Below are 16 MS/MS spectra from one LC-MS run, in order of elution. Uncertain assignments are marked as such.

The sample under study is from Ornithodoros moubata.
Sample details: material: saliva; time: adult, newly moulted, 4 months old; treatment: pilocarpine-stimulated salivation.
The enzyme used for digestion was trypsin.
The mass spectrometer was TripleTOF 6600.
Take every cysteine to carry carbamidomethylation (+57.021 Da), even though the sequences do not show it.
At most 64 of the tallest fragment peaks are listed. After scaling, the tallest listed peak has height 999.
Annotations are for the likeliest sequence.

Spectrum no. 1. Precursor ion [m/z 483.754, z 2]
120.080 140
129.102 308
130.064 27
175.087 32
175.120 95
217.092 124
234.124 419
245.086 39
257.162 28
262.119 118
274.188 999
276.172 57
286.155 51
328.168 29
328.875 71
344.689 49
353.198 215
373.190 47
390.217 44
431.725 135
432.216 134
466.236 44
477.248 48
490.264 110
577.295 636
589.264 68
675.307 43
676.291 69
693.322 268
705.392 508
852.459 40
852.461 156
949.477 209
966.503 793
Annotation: 120.080: imm F; 175.120: y(1); 234.124: a(2); 257.162: y(2)-NH3; 262.119: b(2); 274.188: y(2); 276.172: int(FK); 344.689: y(6)-NH3++; 353.198: y(6)++; 373.190: b(3)-NH3; 390.217: b(3); 432.216: int(KSTD); 477.248: b(4); 490.264: y(4); 577.295: y(5); 675.307: b(6)-H2O; 676.291: b(6)-NH3; 693.322: b(6); 705.392: y(6); 852.459: y(7); 966.503: prec
Best candidate: NFKSTDVR
Assignment confidence: confident, 99%
Also possible: none found

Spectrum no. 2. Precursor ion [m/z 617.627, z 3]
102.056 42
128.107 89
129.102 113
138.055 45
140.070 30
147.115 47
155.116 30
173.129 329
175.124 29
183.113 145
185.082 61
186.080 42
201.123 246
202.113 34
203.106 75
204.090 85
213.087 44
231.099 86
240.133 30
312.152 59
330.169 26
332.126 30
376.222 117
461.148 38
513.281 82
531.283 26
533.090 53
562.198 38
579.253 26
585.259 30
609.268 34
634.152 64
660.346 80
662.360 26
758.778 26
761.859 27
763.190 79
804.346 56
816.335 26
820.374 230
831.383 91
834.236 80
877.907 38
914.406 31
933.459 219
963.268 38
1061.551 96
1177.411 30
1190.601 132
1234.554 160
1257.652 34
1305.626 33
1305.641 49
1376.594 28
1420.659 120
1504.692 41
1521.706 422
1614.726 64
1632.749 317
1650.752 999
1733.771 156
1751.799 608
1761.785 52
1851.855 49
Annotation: 102.056: imm E; 129.102: y(1)-H2O; 147.115: y(1); 173.129: a(2); 183.113: b(2)-H2O; 201.123: b(2); 203.106: int(TE-CO); 213.087: int(TE-H2O); 231.099: int(TE); 312.152: b(3)-H2O; 330.169: b(3); 376.222: y(4); 461.148: int(ETDD); 513.281: y(5); 531.283: y(9)++; 660.346: y(6); 820.374: y(7); 933.459: y(8); 1061.551: y(9); 1190.601: y(10); 1305.626: y(11); 1420.659: y(12); 1504.692: y(13)-NH3; 1521.706: y(13); 1632.749: y(14)-H2O; 1650.752: y(14); 1733.771: y(15)-H2O; 1751.799: y(15)
Best candidate: VTETDDEKICFHGTAK
Assignment confidence: confident, 99%
Also possible: none found

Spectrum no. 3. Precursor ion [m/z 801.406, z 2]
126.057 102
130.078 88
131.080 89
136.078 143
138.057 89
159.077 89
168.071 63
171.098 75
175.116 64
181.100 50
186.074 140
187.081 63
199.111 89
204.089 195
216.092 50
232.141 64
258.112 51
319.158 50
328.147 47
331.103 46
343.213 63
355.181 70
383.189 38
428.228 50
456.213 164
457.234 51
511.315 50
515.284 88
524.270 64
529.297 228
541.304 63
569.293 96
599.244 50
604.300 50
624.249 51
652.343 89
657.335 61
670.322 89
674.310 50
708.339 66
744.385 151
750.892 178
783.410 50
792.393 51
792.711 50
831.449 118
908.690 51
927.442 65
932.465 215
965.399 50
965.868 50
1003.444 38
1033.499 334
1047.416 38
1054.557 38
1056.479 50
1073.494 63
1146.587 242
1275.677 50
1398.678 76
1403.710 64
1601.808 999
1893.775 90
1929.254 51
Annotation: 181.100: b(2)-H2O; 199.111: b(2); 319.158: y(3); 328.147: b(3); 383.189: int(PIGD); 456.213: b(4); 529.297: y(5); 541.304: a(5); 569.293: b(5); 652.343: b(6)-H2O; 657.335: y(7); 670.322: b(6); 744.385: y(8); 750.892: y(15)++; 792.393: prec-H2O++; 831.449: y(9); 927.442: b(9)-H2O; 932.465: y(10); 1033.499: y(11); 1056.479: b(11)-NH3; 1073.494: b(11); 1146.587: y(12); 1403.710: y(14); 1601.808: prec
Best candidate: TPEQLTTSSGAPIGDK
Assignment confidence: confident, 99%
Also possible: none found

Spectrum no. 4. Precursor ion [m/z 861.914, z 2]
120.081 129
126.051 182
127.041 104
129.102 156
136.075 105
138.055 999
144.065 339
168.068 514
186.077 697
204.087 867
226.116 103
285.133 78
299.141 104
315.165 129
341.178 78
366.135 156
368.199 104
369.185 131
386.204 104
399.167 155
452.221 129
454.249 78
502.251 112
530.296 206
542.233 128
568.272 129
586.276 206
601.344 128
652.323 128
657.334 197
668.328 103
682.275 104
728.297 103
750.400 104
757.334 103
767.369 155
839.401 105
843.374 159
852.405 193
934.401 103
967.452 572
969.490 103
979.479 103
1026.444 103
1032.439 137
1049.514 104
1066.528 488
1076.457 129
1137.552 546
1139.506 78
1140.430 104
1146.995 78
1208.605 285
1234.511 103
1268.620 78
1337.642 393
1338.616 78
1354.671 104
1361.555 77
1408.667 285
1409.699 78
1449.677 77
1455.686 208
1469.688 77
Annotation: 136.075: imm Y; 226.116: b(3)-H2O; 315.165: b(4); 368.199: b(5)-H2O; 386.204: b(5); 568.272: b(7)-H2O; 586.276: b(7); 652.323: y(5); 657.334: b(8); 767.369: y(6); 967.452: y(8); 1049.514: y(9)-NH3; 1066.528: y(9); 1137.552: y(10); 1208.605: y(11); 1234.511: b(13); 1337.642: y(12); 1408.667: y(13); 1449.677: b(15)
Best candidate: ATAAAEAAVEADYTNVR
Assignment confidence: confident, 99%
Also possible: none found

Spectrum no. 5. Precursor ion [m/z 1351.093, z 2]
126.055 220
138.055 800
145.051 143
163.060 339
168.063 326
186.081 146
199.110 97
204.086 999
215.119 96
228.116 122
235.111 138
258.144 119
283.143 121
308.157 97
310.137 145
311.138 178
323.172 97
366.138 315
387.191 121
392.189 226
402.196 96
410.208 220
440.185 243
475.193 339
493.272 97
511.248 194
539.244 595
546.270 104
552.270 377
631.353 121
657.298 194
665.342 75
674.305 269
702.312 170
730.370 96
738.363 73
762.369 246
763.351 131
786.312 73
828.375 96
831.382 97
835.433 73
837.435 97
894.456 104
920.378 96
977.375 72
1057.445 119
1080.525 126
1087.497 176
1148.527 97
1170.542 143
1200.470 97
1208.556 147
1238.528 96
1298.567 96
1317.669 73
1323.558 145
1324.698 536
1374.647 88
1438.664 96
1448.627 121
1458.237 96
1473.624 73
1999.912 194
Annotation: 258.144: y(2)-H2O; 283.143: a(2); 311.138: b(2); 387.191: y(3)-H2O; 392.189: b(3)-H2O; 410.208: b(3); 511.248: a(4); 539.244: b(4); 552.270: y(4); 665.342: y(5); 702.312: b(5); 763.351: y(13)++; 828.375: y(14)-NH3++; 894.456: y(7); 1080.525: y(9); 1208.556: y(10); 1323.558: y(11); 1438.664: y(12); 1999.912: y(17)
Best candidate: FYVEYPTEFSDDQGEQTLFEEK
Assignment confidence: confident, 99%
Also possible: none found

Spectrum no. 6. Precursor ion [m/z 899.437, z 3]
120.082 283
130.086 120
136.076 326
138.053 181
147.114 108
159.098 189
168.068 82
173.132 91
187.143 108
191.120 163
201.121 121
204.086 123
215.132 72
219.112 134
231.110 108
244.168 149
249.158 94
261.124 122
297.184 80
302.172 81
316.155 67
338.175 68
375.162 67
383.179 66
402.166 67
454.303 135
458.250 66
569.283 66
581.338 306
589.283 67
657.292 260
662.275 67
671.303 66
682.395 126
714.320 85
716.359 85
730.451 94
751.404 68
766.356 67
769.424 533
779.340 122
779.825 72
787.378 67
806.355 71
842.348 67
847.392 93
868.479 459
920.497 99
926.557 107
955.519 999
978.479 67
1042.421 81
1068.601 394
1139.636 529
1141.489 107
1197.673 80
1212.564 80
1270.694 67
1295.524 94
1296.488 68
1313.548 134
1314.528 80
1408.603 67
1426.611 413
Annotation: 120.082: imm F; 130.086: y(1)-NH3; 147.114: y(1); 173.132: int(LS-CO); 201.121: int(LS); 581.338: y(5); 657.292: b(13)++; 682.395: y(6); 751.404: y(7)-H2O; 769.424: y(7); 779.340: b(15)++; 806.355: b(16)-NH3++; 842.348: b(8); 868.479: y(8); 955.519: y(9); 1042.421: b(10); 1068.601: y(10); 1139.636: y(11); 1141.489: b(11); 1270.694: y(12); 1295.524: b(13)-H2O; 1296.488: b(13)-NH3; 1313.548: b(13); 1408.603: b(14)-H2O; 1426.611: b(14)
Best candidate: EGANEGFHEAVGDLMALSVSTPSHLK
Assignment confidence: confident, 99%
Also possible: none found

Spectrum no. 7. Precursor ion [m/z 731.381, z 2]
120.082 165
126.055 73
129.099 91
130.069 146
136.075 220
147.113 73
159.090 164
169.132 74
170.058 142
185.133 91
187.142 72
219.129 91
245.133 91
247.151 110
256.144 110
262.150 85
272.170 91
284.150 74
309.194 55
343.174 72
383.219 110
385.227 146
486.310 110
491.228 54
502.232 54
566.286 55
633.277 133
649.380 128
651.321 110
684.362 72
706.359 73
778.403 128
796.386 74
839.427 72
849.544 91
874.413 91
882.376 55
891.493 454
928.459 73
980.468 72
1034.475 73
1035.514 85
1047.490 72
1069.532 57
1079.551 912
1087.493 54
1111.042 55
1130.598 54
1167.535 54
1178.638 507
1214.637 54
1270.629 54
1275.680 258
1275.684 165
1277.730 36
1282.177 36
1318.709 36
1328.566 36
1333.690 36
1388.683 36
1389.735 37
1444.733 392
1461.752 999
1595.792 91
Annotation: 136.075: imm Y; 159.090: imm W; 256.144: a(2); 272.170: y(2); 284.150: b(2); 383.219: b(3); 486.310: y(4); 649.380: y(5); 684.362: b(6); 778.403: y(6); 891.493: y(7); 1079.551: y(9); 1178.638: y(10); 1275.680: y(11)
Best candidate: WPVGMLEYTLPR
Assignment confidence: confident, 99%
Also possible: none found

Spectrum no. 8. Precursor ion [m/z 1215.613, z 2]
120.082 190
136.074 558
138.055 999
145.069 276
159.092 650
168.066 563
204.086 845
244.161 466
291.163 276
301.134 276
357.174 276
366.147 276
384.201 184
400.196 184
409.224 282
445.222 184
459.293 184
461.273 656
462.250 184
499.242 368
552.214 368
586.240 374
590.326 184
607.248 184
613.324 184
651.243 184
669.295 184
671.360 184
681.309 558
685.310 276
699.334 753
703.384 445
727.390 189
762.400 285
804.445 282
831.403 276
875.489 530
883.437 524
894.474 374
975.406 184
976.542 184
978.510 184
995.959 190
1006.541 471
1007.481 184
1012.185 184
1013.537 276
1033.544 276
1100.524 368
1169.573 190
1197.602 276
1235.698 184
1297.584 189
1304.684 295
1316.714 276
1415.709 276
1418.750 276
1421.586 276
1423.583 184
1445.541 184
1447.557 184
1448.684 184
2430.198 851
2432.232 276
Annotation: 291.163: y(3); 461.273: y(5); 586.240: b(6); 590.326: y(6); 681.309: b(7)-H2O; 699.334: b(7); 703.384: y(7); 804.445: y(8); 875.489: y(9); 883.437: b(9); 978.510: y(19)-NH3++; 1006.541: y(10); 1169.573: a(12); 1197.602: b(12); 1304.684: y(13); 1418.750: y(14); 2430.198: prec
Best candidate: SPEGSQILAENANLMATLEGLSGK
Assignment confidence: confident, 99%
Also possible: none found

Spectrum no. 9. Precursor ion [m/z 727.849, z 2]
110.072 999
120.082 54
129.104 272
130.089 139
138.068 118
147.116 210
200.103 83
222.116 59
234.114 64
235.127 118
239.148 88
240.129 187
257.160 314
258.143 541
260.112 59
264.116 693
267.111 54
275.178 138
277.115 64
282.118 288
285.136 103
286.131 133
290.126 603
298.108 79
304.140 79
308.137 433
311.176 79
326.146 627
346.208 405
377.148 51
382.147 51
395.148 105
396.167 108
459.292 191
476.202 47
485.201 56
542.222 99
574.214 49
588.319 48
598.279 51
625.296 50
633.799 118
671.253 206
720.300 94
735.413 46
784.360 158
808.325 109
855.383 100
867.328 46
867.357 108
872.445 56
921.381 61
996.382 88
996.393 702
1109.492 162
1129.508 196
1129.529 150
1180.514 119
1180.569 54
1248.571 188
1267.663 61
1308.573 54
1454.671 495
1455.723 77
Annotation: 110.072: imm H; 120.082: imm F; 129.104: y(1)-H2O; 130.089: y(1)-NH3; 147.116: y(1); 200.103: int(AQ); 257.160: y(2)-H2O; 258.143: y(2)-NH3; 275.178: y(2); 277.115: int(FE); 285.136: int(HF); 308.137: b(3)-H2O; 326.146: b(3); 346.208: y(3); 395.148: int(HPC); 459.292: y(4); 542.222: int(PCHF); 574.214: int(CHFE); 588.319: y(5); 625.296: y(10)-NH3++; 633.799: y(10)++; 671.253: int(PCHFE); 720.300: b(6); 735.413: y(6); 867.357: b(7); 872.445: y(7); 996.393: b(8); 1109.492: b(9); 1129.529: y(9); 1180.514: b(10); 1248.571: y(10)-H2O; 1308.573: b(11); 1454.671: prec
Best candidate: STHPCHFEIAQK
Assignment confidence: confident, 99%
Also possible: none found

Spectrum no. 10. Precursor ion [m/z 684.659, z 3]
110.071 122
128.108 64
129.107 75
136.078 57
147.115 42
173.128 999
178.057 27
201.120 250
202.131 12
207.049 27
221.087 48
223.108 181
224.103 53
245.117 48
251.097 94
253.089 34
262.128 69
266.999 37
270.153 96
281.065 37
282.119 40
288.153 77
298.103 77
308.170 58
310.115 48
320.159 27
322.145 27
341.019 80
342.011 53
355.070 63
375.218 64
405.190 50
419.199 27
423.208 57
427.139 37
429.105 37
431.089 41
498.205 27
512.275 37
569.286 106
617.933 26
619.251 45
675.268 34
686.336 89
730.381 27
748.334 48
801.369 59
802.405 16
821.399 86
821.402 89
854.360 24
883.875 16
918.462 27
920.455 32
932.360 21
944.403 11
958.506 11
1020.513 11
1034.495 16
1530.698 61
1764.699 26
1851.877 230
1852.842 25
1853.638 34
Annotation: 110.071: imm H; 136.078: imm Y; 147.115: y(1); 173.128: a(2); 201.120: b(2); 223.108: int(SY-CO); 245.117: y(2)-NH3; 251.097: int(SY); 253.089: int(HD); 262.128: y(2); 288.153: b(3); 308.170: int(GHL); 310.115: int(HDG); 375.218: y(3); 427.139: int(CHE); 512.275: y(4); 569.286: y(5); 801.369: y(14)++; 821.399: y(7); 920.455: y(8); 944.403: b(17)-H2O++; 1530.698: y(13); 1851.877: y(16)
Best candidate: TVSYACHEALVHDGHLDK
Assignment confidence: confident, 99%
Also possible: none found

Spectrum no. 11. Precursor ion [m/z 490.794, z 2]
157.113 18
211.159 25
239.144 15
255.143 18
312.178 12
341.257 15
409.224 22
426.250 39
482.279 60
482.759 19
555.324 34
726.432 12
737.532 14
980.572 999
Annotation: 239.144: b(2)-NH3; 255.143: y(2)-NH3; 312.178: y(3)-NH3; 341.257: a(3); 409.224: y(4)-NH3; 426.250: y(4); 482.279: prec-NH3++; 555.324: b(4); 980.572: prec
Best candidate: RVIWPGPR
Assignment confidence: tentative, 60%
Also possible: none found

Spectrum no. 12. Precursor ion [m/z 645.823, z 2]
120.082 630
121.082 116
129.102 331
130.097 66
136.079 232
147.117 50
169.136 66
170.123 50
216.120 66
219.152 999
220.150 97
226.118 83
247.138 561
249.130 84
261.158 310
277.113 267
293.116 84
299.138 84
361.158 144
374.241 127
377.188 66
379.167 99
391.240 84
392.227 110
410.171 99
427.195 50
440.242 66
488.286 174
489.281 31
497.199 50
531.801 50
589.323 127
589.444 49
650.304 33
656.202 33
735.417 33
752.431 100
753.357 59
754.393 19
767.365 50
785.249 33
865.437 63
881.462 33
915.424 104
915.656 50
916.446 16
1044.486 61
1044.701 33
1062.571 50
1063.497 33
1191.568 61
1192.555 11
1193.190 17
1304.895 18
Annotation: 120.082: imm F; 129.102: y(1)-H2O; 147.117: y(1); 219.152: a(2); 247.138: b(2); 261.158: y(2); 277.113: int(FE); 293.116: int(EY); 374.241: y(3); 379.167: int(YTN); 488.286: y(4); 589.323: y(5); 915.424: y(7); 1044.486: y(8); 1191.568: y(9); 1192.555: y(9) 13C
Best candidate: VFEYYTNLNK
Assignment confidence: confident, 99%
Also possible: none found

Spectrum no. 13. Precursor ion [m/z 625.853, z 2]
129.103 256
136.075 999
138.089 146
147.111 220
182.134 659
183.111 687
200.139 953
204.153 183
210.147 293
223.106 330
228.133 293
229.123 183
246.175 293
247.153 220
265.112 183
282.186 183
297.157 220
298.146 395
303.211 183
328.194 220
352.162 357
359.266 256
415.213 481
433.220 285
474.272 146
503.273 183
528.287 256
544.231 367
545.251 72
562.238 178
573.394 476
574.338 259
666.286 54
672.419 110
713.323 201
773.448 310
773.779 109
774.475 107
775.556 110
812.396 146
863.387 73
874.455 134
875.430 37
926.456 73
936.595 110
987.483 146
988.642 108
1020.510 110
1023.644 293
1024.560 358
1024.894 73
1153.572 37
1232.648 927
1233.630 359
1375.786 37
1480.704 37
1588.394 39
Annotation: 129.103: y(1)-H2O; 136.075: imm Y; 147.111: y(1); 200.139: a(2); 228.133: b(2); 246.175: y(2); 297.157: b(3)-H2O; 298.146: b(3)-NH3; 328.194: y(6)-NH3++; 359.266: y(3); 415.213: int(TVVD); 474.272: y(4); 503.273: y(9)-H2O++; 562.238: b(5)-NH3; 672.419: y(6); 773.448: y(7); 874.455: b(8)-H2O; 875.430: b(8)-NH3; 987.483: b(9)-H2O
Best candidate: QVSYTVVDLVK
Assignment confidence: confident, 99%
Also possible: none found

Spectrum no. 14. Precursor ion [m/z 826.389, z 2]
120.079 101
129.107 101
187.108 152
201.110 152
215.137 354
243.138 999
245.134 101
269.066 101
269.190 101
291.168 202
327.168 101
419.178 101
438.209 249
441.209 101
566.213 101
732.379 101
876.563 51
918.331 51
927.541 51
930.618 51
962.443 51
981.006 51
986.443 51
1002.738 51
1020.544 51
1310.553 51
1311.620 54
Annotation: 120.079: imm F; 187.108: y(2)-NH3; 215.137: a(2); 243.138: b(2); 291.168: y(3); 1310.553: y(12)
Best candidate: IEVSGTFGEYMFSGK
Assignment confidence: tentative, 60%
Also possible: none found

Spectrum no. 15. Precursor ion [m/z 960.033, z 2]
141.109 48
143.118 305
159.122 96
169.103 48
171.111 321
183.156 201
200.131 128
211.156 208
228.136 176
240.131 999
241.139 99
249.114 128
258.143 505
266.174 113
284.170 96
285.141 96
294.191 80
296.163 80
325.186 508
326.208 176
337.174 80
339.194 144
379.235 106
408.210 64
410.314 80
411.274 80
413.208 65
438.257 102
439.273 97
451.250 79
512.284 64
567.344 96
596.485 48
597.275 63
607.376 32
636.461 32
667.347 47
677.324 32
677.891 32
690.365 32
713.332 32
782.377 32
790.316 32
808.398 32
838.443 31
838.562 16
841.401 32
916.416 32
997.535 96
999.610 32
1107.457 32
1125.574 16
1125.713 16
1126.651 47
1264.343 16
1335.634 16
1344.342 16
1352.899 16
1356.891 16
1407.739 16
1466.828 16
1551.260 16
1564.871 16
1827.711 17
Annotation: 143.118: a(2); 171.111: b(2); 228.136: int(IN); 240.131: b(3)-H2O; 241.139: b(3)-H2O 13C; 258.143: b(3); 284.170: y(2); 325.186: int(PIN); 339.194: b(4)-H2O; 413.208: y(3); 512.284: y(4); 567.344: b(6); 1125.574: y(10); 1407.739: b(14)
Best candidate: AVSVPINIEGTVNLVEHK
Assignment confidence: fairly confident, 90%
Also possible: none found

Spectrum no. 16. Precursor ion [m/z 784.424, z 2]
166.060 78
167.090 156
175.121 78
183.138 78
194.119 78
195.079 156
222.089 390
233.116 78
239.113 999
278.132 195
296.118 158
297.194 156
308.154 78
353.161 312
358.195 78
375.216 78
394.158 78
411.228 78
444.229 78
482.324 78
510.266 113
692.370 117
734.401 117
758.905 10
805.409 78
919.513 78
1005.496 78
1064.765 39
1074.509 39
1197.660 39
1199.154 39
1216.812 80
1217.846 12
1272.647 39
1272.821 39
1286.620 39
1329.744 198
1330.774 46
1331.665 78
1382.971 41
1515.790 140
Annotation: 175.121: y(1); 239.113: b(2); 278.132: b(3)-H2O; 353.161: b(4); 692.370: y(6); 1197.660: y(11)-H2O; 1329.744: y(13)
Best candidate: THGGPLSLLSETLSR
Assignment confidence: fairly confident, 90%
Also possible: none found